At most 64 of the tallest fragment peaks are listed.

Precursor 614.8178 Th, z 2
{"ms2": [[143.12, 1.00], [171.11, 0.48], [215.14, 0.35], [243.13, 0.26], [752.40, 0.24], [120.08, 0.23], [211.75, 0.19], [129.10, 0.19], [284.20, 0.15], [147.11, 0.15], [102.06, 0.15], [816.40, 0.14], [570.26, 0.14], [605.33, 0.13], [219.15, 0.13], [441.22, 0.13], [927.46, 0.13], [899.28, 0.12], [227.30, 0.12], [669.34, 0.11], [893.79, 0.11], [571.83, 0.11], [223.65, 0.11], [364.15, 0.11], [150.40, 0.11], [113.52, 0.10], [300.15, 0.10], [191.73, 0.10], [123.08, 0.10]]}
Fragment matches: 102.06 [imm E]; 120.08 [imm F]; 129.10 [y1-H2O+]; 143.12 [a2+]; 147.11 [y1+]; 171.11 [b2+]; 215.14 [LE-CO internal]; 243.13 [LE internal]; 284.20 [b3+]; 441.22 [y3+]; 570.26 [y4+]; 605.33 [y5-CH4SO+]; 669.34 [y5+]; 752.40 [y6-CH4SO+]; 816.40 [y6+]
Best candidate: GLLEFVEM[Oxidation]FK
Posterior probability: 99%
Mods: oxidation on M8; Precursor error: +0.1 ppm; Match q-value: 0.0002; Protein: Serine protein kinase (prkA, Q0K3C7)

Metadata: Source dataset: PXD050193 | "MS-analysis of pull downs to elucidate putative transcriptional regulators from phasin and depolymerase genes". Taxon: Cupriavidus necator H16. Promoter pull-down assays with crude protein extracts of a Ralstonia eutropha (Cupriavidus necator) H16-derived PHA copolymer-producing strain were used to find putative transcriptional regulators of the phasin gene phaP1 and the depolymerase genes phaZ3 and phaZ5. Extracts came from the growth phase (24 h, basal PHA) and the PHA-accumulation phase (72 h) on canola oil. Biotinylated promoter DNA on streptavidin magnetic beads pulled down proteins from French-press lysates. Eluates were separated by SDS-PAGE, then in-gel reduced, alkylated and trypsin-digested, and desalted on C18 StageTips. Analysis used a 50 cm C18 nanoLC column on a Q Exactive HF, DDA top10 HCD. Recorded for this sample: strain: Re2058/pCB113 (derived from H16); material: promoter pull-down eluate from crude protein extract; medium: mineral salts medium with canola oil and urea; treatment: promoter DNA pull-down. Proteins were proteolysed with trypsin. Data were collected on Q Exactive HF. Processing: isotope clusters collapsed and converted to charge 1; other peaks left as measured.